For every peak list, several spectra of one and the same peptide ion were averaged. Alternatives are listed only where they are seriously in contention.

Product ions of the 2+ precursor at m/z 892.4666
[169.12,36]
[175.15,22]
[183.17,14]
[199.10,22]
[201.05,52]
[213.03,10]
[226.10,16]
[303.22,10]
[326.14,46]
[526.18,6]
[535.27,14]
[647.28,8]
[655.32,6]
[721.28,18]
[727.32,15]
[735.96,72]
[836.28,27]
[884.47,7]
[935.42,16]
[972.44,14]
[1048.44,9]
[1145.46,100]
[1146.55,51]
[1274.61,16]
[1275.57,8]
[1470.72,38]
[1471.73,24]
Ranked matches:
* SLLPVEPLVDEC[+57.0215]EKR | 0.99
Elemental formula: C77H130N20O26S
Fragment annotation: y9 = 1145.46, y12^2+ = 735.96, b2 = 201.05, y9 isotope = 1146.55, y12 = 1470.72, y6 = 836.28, y12 isotope = 1471.73, y1 = 175.15, y5 = 721.28, y10 = 1274.61, y7 = 935.42, y12-H2O^2+ or y12-NH3^2+ = 727.32, b2-H2O = 183.17, y2 = 303.22, y8 = 1048.44, y10 isotope = 1275.57

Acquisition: Sample species: Zea mays. Fragment ions were generated by HCD. Fragment tolerance: 0.5 m/z.